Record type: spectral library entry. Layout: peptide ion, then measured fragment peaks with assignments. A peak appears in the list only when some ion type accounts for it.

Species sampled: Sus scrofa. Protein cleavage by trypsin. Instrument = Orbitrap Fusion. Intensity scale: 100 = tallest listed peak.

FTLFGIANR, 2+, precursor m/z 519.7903
112.088	2	Imm-R-NH3
120.082	51	Imm-F
143.119	3	internal GI-CO
158.095	3	y1-NH3
171.114	2	internal GI
175.121	13	y1
187.146	10	internal TL-CO
197.131	2	internal TL-H2O
205.099	2	internal FG
215.141	5	internal TL
221.131	36	a2
231.116	41	b2-H2O
233.167	15	internal LF-CO
242.153	4	internal GIA
249.126	20	b2
261.163	6	internal LF
272.138	6	y2-NH3
289.165	4	y2
318.185	7	internal LFG
339.195	2	y6²⁺
343.177	6	y3-NH3
344.201	20	b3-H2O
356.199	1	internal GIAN
360.204	16	y3
389.224	3	internal FGIA
473.290	11	y4
513.286	4	y5-NH3
530.312	87	y5
660.354	6	y6-NH3
677.381	100	y6
773.444	2	y7-NH3
790.466	64	y7
873.507	2	y8-H2O
891.516	15	y8
ID confidence: 0.99

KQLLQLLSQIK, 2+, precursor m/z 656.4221
129.103	92	y1-H2O
130.087	18	y1-NH3
147.114	34	y1
214.156	11	internal QL-CO
216.100	11	internal SQ
239.152	31	b2-H2O
240.136	34	b2-NH3
242.152	19	internal QL
257.163	18	b2
260.199	21	y2
329.188	9	internal LSQ
352.240	10	b3-H2O
353.223	12	b3-NH3
355.238	28	internal QLL
370.249	29	b3
442.270	9	internal QLLS
468.324	12	internal LLQL
475.293	49	y4
483.333	20	b4
583.379	9	b10²⁺
583.876	10	b10²⁺ M+1
588.378	42	y5
594.372	10	b5-NH3
611.394	16	b5
647.916	20	prec-NH3²⁺
701.464	42	y6
724.479	21	b6
811.509	10	y7-H2O
812.501	31	y7-NH3
829.524	44	y7
837.569	15	b7
924.593	11	b8
942.610	58	y8
1052.657	22	b9
1055.693	100	y9
1165.735	16	b10
1166.734	29	y10-NH3
1183.753	41	y10
ID confidence: 0.99